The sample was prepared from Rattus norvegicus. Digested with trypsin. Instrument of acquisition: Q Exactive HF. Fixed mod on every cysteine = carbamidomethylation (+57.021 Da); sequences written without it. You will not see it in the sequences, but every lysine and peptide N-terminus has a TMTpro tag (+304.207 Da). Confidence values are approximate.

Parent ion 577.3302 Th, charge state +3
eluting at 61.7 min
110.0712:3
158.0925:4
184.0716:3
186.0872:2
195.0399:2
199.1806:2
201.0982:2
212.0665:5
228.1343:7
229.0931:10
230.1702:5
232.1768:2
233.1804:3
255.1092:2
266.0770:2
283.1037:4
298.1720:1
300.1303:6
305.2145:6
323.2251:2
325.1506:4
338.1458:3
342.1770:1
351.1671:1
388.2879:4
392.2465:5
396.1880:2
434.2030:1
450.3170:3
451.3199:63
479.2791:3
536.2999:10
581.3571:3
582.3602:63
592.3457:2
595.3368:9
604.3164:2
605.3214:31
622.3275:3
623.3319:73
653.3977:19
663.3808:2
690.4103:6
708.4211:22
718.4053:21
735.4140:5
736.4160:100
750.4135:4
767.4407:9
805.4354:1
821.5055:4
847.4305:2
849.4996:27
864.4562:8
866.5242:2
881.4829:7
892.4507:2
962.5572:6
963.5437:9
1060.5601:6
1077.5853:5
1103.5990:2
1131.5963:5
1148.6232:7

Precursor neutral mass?
The value is 1728.969 Da, the product of (m/z − 1.00728) and 3.

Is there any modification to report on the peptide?
No modifications to list.

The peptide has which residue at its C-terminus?
K (lysine).

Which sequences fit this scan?
SSGSLLNNAMK (secure)

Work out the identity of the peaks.
int(NA-CO) = 158.0925 | int(NA) = 186.0872 | int(NN-CO) = 201.0982 | int(LN) = 228.1343 | int(NN) = 229.0931 | int(NNA) = 300.1303 | intact tag = 305.2145 | int(LNN) = 342.1770 | b1 = 392.2465 | y1 = 451.3199 | b2 = 479.2791 | b3 = 536.2999 | y2 = 582.3602 | a4 = 595.3368 | b4-H2O = 605.3214 | b4 = 623.3319 | y3 = 653.3977 | a5 = 708.4211 | b5-H2O = 718.4053 | b5 = 736.4160 | y4-NH3 = 750.4135 | y4 = 767.4407 | a6 = 821.5055 | b6 = 849.4996 | y5-NH3 = 864.4562 | y5 = 881.4829 | b7 = 963.5437 | b8-NH3 = 1060.5601 | b8 = 1077.5853 | b9-NH3 = 1131.5963 | b9 = 1148.6232

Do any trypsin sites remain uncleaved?
No missed sites.